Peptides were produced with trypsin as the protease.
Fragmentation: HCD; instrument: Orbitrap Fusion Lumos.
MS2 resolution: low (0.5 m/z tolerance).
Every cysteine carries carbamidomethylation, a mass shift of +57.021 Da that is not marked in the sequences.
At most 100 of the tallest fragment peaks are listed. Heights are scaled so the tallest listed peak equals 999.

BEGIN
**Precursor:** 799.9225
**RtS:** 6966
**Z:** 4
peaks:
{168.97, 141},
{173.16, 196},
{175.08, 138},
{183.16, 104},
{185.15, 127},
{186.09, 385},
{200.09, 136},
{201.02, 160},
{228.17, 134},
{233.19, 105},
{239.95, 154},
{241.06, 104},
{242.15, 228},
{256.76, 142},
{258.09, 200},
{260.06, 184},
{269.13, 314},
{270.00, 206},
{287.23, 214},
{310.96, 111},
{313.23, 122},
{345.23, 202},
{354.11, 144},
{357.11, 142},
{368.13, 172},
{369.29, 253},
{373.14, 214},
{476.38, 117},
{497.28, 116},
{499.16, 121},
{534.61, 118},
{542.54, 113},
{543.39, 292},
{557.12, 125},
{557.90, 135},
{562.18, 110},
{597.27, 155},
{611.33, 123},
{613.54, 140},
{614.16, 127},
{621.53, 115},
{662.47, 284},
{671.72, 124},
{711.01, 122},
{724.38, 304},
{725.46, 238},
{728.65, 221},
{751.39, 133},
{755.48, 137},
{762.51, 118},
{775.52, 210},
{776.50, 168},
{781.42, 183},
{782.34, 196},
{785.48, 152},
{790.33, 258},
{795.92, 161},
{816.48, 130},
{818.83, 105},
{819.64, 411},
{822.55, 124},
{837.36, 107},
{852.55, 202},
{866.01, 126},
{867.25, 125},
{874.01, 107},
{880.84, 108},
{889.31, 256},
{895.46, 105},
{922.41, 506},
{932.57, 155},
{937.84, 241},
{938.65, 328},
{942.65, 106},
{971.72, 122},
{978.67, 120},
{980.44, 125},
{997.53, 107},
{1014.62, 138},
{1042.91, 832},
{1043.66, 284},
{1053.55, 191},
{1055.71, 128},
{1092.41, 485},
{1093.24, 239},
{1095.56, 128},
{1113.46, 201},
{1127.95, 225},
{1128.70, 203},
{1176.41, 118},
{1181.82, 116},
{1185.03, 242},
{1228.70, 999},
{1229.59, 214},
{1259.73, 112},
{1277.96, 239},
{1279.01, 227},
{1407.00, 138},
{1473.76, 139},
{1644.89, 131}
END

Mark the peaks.
y1 = 175.08, y3 = 345.23, y4 = 476.38, y5 = 662.47, y6 = 775.52, y7 = 922.41, y8 = 1053.55, y9 = 1181.82, y11 = 1473.76, y13 2+ = 822.55, y16 2+ = 978.67, y18 2+ = 1042.91, y19 2+ = 1092.41, y20 2+ = 1127.95, y21 2+ = 1185.03, y21 3+ = 790.33, y23 2+ = 1277.96, b2 = 186.09, b3 = 287.23, b11 = 1113.46, y2-H2O = 228.17, b2-NH3 = 168.97, b3-H2O = 269.13, b4-H2O = 368.13, b5-H2O = 497.28, b7-H2O = 724.38, b10-NH3 = 997.53, b11-H2O = 1095.56

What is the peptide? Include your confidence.
GQTVEQVSNAVGALAKAVYEKMFLWMVAR
Certainty: secure

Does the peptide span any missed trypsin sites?
2 left uncut: after K16 and K21.

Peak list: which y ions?
y1, y3, y4, y5, y6, y7, y8, y9, y11, y13, y16, y18, y19, y20, y21 and y23.